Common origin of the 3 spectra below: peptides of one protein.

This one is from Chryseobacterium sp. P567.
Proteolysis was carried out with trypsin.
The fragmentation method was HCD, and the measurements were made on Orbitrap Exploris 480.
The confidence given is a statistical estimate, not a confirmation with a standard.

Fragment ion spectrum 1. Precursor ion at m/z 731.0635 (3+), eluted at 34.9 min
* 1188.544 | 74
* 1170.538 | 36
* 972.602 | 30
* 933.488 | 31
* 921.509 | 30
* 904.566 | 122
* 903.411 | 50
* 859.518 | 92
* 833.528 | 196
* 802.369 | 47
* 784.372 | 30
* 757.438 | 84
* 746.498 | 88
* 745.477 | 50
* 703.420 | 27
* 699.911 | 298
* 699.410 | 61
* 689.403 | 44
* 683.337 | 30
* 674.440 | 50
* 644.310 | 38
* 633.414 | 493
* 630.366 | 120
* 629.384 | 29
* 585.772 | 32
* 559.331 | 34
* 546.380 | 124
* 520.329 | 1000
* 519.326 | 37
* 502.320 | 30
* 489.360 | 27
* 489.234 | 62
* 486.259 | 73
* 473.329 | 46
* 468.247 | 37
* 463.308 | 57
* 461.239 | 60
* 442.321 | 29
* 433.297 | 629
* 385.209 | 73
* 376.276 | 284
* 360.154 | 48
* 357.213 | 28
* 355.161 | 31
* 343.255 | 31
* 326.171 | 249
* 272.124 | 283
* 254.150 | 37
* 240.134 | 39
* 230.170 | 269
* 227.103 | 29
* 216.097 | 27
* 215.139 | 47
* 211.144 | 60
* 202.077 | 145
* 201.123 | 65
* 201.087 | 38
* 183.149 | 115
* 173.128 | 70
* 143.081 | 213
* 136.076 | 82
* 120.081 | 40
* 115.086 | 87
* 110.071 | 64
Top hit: AAELTGGTTNTGNVASLLSGK[+229.1629]
Probability correct: 0.99
Competing matches: none close
Peak annotations: y1 376.276, y2 433.297, y3 520.329, y4 633.414, y5 746.498, y6 833.528, y7 904.566, y8++ 502.320, b2 143.081, b3 272.124, b4 385.209, b5 486.259, b13 1188.544, b5-H2O 468.247, b8-H2O 683.337, b13-H2O 1170.538, a2 115.086, a4 357.213, int(SL-CO) 173.128, int(AE) 201.087, int(SL) 201.123, int(LT) 215.139, int(TN) 216.097, cleaved tag 230.170

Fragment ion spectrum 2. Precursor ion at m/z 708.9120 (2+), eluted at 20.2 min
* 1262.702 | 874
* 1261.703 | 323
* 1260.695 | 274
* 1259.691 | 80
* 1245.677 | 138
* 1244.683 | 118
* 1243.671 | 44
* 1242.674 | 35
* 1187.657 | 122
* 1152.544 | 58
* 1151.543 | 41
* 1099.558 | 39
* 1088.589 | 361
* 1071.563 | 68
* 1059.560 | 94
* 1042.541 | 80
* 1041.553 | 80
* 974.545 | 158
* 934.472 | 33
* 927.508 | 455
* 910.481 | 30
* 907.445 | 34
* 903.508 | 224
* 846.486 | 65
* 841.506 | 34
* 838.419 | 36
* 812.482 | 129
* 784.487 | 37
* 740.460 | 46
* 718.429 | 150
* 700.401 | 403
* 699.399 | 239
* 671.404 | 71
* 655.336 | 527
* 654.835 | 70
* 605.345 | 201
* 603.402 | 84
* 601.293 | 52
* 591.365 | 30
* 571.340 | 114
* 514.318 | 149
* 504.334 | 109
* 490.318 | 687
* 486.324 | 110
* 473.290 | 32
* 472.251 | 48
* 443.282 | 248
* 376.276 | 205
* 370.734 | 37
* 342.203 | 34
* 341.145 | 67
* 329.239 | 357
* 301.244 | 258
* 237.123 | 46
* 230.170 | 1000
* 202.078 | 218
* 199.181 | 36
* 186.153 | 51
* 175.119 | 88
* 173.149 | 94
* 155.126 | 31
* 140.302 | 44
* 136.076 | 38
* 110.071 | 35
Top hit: [+229.1629]-VNAGQIDNK[+229.1629]
Probability correct: 0.99
Competing matches: none close
Peak annotations: y1 376.276, y2 490.318, y3 605.345, y4 718.429, y5 846.486, y6 903.508, y7 974.545, y8 1088.589, b1 329.239, b2 443.282, b3 514.318, b4 571.340, b5 699.399, b6 812.482, b7 927.508, b8 1041.553, y2-NH3 473.290, y8-NH3 1071.563, b7-NH3 910.481, a1 301.244, a3 486.324, a5 671.404, a6 784.487, parent-NH3++ 700.401, cleaved tag 230.170

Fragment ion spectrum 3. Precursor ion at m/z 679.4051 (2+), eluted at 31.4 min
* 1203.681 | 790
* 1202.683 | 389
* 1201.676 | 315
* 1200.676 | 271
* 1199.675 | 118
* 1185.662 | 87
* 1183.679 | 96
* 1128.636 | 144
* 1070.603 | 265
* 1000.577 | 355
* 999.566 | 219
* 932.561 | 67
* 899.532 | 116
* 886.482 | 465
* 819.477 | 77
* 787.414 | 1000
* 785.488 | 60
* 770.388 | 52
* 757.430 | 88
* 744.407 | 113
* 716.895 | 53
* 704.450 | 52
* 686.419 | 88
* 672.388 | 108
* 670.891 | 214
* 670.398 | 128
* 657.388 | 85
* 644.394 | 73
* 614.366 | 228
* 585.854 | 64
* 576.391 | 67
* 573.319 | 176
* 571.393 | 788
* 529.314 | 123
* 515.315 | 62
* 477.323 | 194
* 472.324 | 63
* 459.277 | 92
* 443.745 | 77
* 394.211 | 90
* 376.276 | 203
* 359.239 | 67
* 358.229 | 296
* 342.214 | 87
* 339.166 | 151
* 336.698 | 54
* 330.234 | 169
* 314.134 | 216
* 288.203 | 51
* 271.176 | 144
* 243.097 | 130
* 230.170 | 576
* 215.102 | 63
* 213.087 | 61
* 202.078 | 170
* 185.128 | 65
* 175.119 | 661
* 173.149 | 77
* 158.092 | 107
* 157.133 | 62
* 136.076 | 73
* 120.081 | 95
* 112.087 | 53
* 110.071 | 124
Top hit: [+229.1629]-QTNVDVLALR
Probability correct: 0.99
Competing matches: none close
Peak annotations: y1 175.119, y2 288.203, y3 359.239, y4 472.324, y5 571.393, y6 686.419, y7 785.488, y8 899.532, y9 1000.577, b1 358.229, b2 459.277, b3 573.319, b4 672.388, b5 787.414, b6 886.482, b7 999.566, b8 1070.603, b9 1183.679, y1-NH3 158.092, y2-NH3 271.176, y3-NH3 342.214, b5-NH3 770.388, a1 330.234, a4 644.394, parent-H2O++ 670.398, parent-NH3++ 670.891, int(LA-CO) 157.133, int(LA) 185.128, int(VD) 215.102, imm(R-NH3) 112.087, cleaved tag 230.170

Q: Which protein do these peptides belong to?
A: SusC/RagA family TonB-linked outer membrane protein (AOB46_06790, A0A0N0IX52, Chryseobacterium indologenes).

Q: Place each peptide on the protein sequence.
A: AAELTGGTTNTGNVASLLSGK (59-79), QTNVDVLALR (366-375), VNAGQIDNK (702-710).

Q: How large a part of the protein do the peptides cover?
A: In residues: 40 of 982, or 4%.